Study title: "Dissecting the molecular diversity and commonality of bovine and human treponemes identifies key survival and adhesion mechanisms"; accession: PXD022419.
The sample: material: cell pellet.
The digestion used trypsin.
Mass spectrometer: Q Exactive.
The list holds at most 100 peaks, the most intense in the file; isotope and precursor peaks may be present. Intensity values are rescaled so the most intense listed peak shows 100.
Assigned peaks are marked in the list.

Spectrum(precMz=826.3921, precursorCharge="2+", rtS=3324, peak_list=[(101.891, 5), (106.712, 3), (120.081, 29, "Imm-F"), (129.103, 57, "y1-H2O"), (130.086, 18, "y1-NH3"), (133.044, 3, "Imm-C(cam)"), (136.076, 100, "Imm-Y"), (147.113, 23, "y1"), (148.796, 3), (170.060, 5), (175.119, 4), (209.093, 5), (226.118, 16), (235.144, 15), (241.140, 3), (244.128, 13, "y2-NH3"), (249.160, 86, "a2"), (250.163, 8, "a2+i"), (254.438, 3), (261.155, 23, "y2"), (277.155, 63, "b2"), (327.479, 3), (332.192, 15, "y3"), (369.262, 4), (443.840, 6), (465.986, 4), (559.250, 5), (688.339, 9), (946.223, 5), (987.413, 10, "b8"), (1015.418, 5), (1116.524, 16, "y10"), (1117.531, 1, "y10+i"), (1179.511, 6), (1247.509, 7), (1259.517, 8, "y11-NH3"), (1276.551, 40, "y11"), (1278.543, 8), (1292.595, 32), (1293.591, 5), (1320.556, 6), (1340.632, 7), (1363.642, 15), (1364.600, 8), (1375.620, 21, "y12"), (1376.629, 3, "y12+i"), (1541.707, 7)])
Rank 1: IYVC(cam)SNLDSFVANK and a sodium ion in place of a proton (+21.982 Da), position not fixed by the fragments (90%)